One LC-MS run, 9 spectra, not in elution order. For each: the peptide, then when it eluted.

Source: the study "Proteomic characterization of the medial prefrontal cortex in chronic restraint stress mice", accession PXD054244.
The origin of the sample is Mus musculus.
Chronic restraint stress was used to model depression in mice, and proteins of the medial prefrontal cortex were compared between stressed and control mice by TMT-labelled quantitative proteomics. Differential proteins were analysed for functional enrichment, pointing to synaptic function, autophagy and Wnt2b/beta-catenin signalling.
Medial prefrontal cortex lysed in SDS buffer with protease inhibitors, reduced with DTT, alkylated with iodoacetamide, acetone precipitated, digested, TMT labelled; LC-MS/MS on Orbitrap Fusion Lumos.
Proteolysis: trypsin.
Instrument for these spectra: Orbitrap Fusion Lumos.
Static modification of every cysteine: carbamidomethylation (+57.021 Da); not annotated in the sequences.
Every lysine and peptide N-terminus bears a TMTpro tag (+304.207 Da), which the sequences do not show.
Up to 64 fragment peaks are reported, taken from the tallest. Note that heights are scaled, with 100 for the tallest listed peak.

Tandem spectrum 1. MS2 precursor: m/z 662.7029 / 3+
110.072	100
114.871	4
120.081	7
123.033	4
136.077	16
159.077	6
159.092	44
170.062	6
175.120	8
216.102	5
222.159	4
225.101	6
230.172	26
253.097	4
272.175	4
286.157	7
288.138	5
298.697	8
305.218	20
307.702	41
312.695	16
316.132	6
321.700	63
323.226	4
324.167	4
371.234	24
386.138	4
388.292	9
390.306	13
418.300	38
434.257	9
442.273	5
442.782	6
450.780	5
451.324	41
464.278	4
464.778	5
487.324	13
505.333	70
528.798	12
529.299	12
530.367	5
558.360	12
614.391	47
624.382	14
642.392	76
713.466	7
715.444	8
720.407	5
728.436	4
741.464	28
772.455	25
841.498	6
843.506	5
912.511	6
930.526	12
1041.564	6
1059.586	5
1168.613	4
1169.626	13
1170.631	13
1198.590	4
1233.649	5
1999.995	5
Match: ISHVWESAGTYK
Confidence in the match: 0.99
Fragment annotation: 451.324 (y1 +K), 614.391 (y2 +Y), 307.702 (y2²⁺), 715.444 (y3 +T), 772.455 (y4 +G), 843.506 (y5 +A), 930.526 (y6 +S), 1059.586 (y7 +E), 418.300 (b1 +I), 505.333 (b2 +S), 642.392 (b3 +H), 321.700 (b3²⁺), 741.464 (b4 +V), 371.234 (b4²⁺), 464.278 (b5²⁺ +W), 528.798 (b6²⁺ +E), 912.511 (y6-H2O), 1041.564 (y7-H2O), 487.324 (b2-H2O), 624.382 (b3-H2O), 312.695 (b3-H2O²⁺), 390.306 (a1), 713.466 (a4), 159.077 (int(SA)), 225.101 (int(SH)), 286.157 (int(VW)), 288.138 (int(WE-CO)), 316.132 (int(WE)), 324.167 (int(SHV)), 110.072 (imm H), 136.077 (imm Y), 159.092 (imm W), 305.218 (whole tag), 464.778 (b5²⁺ isotope), 529.299 (b6²⁺ isotope)
Retention time: 36.8 min

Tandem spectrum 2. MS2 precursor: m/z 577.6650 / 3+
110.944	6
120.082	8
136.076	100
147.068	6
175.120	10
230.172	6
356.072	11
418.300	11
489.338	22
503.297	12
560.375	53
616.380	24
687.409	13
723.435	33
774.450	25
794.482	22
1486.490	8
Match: IAAYAYSALSQIR
Confidence in the match: 0.99
Fragment annotation: 175.120 (y1 +R), 503.297 (y4 +SQI), 616.380 (y5 +L), 774.450 (y7 +SA), 418.300 (b1 +I), 489.338 (b2 +A), 560.375 (b3 +A), 723.435 (b4 +Y), 794.482 (b5 +A), 136.076 (imm Y)
Retention time: 56.9 min

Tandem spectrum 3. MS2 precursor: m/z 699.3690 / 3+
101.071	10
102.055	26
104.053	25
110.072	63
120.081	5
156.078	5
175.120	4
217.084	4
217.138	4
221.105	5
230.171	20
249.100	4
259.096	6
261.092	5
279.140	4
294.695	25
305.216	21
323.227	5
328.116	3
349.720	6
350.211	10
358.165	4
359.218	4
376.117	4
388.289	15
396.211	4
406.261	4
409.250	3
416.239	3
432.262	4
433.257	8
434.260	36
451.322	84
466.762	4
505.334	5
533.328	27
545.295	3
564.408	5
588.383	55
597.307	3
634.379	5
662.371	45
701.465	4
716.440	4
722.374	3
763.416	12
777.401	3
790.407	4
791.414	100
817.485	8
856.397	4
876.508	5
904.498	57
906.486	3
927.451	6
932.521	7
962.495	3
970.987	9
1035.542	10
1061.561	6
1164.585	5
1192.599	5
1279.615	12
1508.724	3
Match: EVEELMEDTQHK
Confidence in the match: 0.99
Fragment annotation: 451.322 (y1 +K), 588.383 (y2 +H), 294.695 (y2²⁺), 716.440 (y3 +Q), 817.485 (y4 +T), 409.250 (y4²⁺), 932.521 (y5 +D), 466.762 (y5²⁺), 1061.561 (y6 +E), 1192.599 (y7 +M), 434.260 (b1 +E), 533.328 (b2 +V), 662.371 (b3 +E), 791.414 (b4 +E), 904.498 (b5 +L), 1035.542 (b6 +M), 1164.585 (b7 +E), 1279.615 (b8 +D), 1508.724 (b10 +TQ), 350.211 (y3-NH3²⁺), 406.261 (a1), 505.334 (a2), 634.379 (a3), 763.416 (a4), 876.508 (a5), 217.084 (int(DT)), 259.096 (int(EE)), 261.092 (int(ME)), 358.165 (int(VEE)), 376.117 (int(MED)), 101.071 (imm Q), 102.055 (imm E), 104.053 (imm M), 110.072 (imm H), 305.216 (whole tag)
Retention time: 40.2 min

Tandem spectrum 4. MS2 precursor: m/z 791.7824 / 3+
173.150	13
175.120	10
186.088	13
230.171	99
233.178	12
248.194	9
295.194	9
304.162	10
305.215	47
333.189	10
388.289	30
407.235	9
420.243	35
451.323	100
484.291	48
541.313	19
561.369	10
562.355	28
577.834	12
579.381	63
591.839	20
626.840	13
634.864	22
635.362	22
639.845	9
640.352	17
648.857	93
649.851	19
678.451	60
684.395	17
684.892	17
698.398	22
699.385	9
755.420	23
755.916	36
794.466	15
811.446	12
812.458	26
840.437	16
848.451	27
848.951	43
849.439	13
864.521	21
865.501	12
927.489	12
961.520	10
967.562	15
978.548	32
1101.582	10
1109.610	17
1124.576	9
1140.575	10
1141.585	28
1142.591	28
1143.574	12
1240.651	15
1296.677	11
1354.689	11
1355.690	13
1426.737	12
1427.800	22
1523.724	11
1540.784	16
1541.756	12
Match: DKDNTNVNADVQK
Confidence in the match: 0.99
Fragment annotation: 451.323 (y1 +K), 579.381 (y2 +Q), 678.451 (y3 +V), 864.521 (y5 +AD), 978.548 (y6 +N), 420.243 (b1 +D), 967.562 (b3 +KD), 484.291 (b3²⁺), 541.313 (b4²⁺ +N), 591.839 (b5²⁺ +T), 648.857 (b6²⁺ +N), 698.398 (b7²⁺ +V), 755.420 (b8²⁺ +N), 848.451 (b10²⁺ +AD), 561.369 (y2-H2O), 562.355 (y2-NH3), 961.520 (y6-NH3), 639.845 (b6-H2O²⁺), 640.352 (b6-NH3²⁺), 186.088 (int(NA)), 305.215 (whole tag), 755.916 (b8²⁺ isotope), 848.951 (b10²⁺ isotope)
Retention time: 24.4 min

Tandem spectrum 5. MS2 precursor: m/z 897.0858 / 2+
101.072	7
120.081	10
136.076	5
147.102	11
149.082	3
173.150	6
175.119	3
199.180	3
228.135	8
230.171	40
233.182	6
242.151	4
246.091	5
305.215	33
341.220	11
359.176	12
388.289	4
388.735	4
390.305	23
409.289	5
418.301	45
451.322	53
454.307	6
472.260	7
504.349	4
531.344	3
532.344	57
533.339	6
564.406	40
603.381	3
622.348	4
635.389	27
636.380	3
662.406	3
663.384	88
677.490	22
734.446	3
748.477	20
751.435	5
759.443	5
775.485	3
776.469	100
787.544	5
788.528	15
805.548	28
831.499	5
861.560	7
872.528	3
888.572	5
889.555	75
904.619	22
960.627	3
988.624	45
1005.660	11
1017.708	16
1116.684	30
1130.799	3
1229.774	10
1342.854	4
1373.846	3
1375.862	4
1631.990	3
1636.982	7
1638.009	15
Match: LNMILVQILK
Confidence in the match: 0.99
Fragment annotation: 451.322 (y1 +K), 564.406 (y2 +L), 677.490 (y3 +I), 805.548 (y4 +Q), 904.619 (y5 +V), 1017.708 (y6 +L), 1130.799 (y7 +I), 1375.862 (y9 +NM), 418.301 (b1 +L), 532.344 (b2 +N), 663.384 (b3 +M), 776.469 (b4 +I), 889.555 (b5 +L), 988.624 (b6 +V), 1116.684 (b7 +Q), 1229.774 (b8 +I), 1342.854 (b9 +L), 787.544 (y4-H2O), 788.528 (y4-NH3), 759.443 (b4-NH3), 872.528 (b5-NH3), 390.305 (a1), 504.349 (a2), 635.389 (a3), 748.477 (a4), 861.560 (a5), 960.627 (a6), 888.572 (parent-NH3²⁺), 228.135 (int(VQ)), 242.151 (int(QI)), 246.091 (int(NM)), 341.220 (int(LVQ)), 359.176 (int(NMI)), 454.307 (int(ILVQ)), 472.260 (int(NMIL)), 101.072 (imm Q), 305.215 (whole tag)
Retention time: 60.2 min

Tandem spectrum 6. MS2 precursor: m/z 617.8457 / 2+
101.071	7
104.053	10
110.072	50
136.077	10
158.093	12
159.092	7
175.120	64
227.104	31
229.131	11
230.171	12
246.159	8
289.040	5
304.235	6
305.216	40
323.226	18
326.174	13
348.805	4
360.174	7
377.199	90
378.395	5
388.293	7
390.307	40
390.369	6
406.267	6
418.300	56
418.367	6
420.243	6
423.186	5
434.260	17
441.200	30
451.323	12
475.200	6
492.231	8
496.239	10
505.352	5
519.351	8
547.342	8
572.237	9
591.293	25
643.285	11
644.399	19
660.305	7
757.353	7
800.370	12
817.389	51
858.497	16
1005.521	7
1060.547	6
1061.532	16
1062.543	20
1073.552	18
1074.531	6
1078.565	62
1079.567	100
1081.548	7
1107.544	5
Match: IPEVDMAR
Confidence in the match: 0.99
Fragment annotation: 175.120 (y1 +R), 246.159 (y2 +A), 377.199 (y3 +M), 492.231 (y4 +D), 591.293 (y5 +V), 817.389 (y7 +PE), 418.300 (b1 +I), 644.399 (b3 +PE), 858.497 (b5 +VD), 158.093 (y1-NH3), 229.131 (y2-NH3), 360.174 (y3-NH3), 475.200 (y4-NH3), 800.370 (y7-NH3), 390.307 (a1), 227.104 (int(PE)), 326.174 (int(PEV)), 441.200 (int(PEVD)), 104.053 (imm M), 305.216 (whole tag)
Retention time: 35.9 min

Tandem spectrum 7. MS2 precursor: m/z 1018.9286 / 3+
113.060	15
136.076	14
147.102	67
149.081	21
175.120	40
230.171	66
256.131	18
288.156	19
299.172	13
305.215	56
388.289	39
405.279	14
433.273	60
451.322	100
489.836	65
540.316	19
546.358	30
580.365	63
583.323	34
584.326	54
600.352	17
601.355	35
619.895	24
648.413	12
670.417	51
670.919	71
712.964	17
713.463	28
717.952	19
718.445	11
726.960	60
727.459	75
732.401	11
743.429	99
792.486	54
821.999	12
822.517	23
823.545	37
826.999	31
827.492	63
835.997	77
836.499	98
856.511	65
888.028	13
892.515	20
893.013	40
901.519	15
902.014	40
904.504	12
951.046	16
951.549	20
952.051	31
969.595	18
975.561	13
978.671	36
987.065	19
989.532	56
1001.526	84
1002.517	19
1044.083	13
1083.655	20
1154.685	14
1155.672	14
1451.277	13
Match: QIKPYTLMSMVANLLYEK
Confidence in the match: 0.99
Fragment annotation: 451.322 (y1 +K), 580.365 (y2 +E), 743.429 (y3 +Y), 856.511 (y4 +L), 969.595 (y5 +L), 1083.655 (y6 +N), 1154.685 (y7 +A), 433.273 (b1 +Q), 546.358 (b2 +I), 978.671 (b3 +K), 489.836 (b3²⁺), 619.895 (b5²⁺ +PY), 670.417 (b6²⁺ +T), 726.960 (b7²⁺ +L), 792.486 (b8²⁺ +M), 835.997 (b9²⁺ +S), 901.519 (b10²⁺ +M), 951.046 (b11²⁺ +V), 717.952 (b7-H2O²⁺), 718.445 (b7-NH3²⁺), 826.999 (b9-H2O²⁺), 827.492 (b9-NH3²⁺), 892.515 (b10-H2O²⁺), 893.013 (b10-NH3²⁺), 405.279 (a1), 299.172 (int(ANL)), 136.076 (imm Y), 305.215 (whole tag), 670.919 (b6²⁺ isotope), 727.459 (b7²⁺ isotope), 836.499 (b9²⁺ isotope), 951.549 (b11²⁺ isotope), 952.051 (b11²⁺ 2nd isotope)
Retention time: 60.5 min

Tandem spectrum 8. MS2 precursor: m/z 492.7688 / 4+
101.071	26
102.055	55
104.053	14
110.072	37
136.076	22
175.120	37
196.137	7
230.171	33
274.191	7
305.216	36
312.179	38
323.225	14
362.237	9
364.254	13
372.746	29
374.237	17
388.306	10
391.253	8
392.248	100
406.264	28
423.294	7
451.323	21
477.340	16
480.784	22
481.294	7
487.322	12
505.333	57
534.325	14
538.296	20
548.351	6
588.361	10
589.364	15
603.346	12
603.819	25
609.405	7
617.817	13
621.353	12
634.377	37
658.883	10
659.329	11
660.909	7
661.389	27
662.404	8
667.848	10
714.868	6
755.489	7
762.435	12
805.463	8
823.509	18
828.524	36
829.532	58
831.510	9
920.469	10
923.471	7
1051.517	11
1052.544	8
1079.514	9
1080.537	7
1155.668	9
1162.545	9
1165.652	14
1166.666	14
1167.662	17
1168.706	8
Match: SIEQMDTDHKR
Confidence in the match: 0.98
Fragment annotation: 175.120 (y1 +R), 372.746 (y3²⁺ +HK), 480.784 (y5²⁺ +TD), 538.296 (y6²⁺ +D), 603.819 (y7²⁺ +M), 667.848 (y8²⁺ +Q), 392.248 (b1 +S), 505.333 (b2 +I), 634.377 (b3 +E), 762.435 (b4 +Q), 659.329 (y8-NH3²⁺), 487.322 (b2-H2O), 364.254 (a1), 477.340 (a2), 101.071 (imm Q), 102.055 (imm E), 104.053 (imm M), 110.072 (imm H), 305.216 (whole tag)
Retention time: 22.8 min

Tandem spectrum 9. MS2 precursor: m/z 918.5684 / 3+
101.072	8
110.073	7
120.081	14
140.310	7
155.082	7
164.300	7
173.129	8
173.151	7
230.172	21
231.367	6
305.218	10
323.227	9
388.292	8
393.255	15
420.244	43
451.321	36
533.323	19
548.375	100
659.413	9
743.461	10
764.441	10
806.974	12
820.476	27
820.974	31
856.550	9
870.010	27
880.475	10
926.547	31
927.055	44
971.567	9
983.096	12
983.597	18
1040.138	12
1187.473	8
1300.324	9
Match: DIPLLDRDNIGLVLLLQPK
Confidence in the match: 0.99
Fragment annotation: 451.321 (y1 +K), 548.375 (y2 +P), 420.244 (b1 +D), 533.323 (b2 +I), 743.461 (b4 +PL), 856.550 (b5 +L), 971.567 (b6 +D), 820.476 (b12²⁺), 870.010 (b13²⁺ +V), 926.547 (b14²⁺ +L), 983.096 (b15²⁺ +L), 659.413 (y3-NH3), 101.072 (imm Q), 305.218 (whole tag), 820.974 (b12²⁺ isotope), 927.055 (b14²⁺ isotope), 983.597 (b15²⁺ isotope)
Retention time: 58.5 min